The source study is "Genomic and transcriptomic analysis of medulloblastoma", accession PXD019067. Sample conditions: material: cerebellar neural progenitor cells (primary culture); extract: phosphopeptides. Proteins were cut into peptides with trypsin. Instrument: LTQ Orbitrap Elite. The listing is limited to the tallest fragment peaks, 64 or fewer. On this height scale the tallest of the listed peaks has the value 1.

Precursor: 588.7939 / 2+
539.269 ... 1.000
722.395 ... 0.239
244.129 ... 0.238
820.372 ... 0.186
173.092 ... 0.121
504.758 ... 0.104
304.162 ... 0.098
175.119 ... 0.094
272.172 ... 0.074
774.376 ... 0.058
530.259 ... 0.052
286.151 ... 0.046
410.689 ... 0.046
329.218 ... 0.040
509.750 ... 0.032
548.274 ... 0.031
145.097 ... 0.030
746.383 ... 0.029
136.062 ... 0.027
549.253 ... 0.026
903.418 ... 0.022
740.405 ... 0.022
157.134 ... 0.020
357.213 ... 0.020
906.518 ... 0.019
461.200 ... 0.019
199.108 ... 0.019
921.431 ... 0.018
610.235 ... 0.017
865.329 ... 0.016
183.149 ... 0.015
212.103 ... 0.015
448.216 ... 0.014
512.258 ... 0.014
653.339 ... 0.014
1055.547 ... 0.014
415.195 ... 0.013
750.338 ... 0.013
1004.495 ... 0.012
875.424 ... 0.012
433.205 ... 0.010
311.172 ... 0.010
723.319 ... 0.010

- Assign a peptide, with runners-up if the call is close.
  * TAAIPINGS(+79.97)PR - secure, 99%

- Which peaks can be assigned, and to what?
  [(175.119, "y1"), (272.172, "y2"), (610.235, "y5"), (723.319, "y6"), (820.372, "y7"), (410.689, "y7++"), (1004.495, "y9"), (173.092, "b2"), (244.129, "b3"), (357.213, "b4"), (512.258, "y5-H3PO4"), (722.395, "y7-H3PO4"), (906.518, "y9-H3PO4"), (145.097, "a2"), (329.218, "a4")]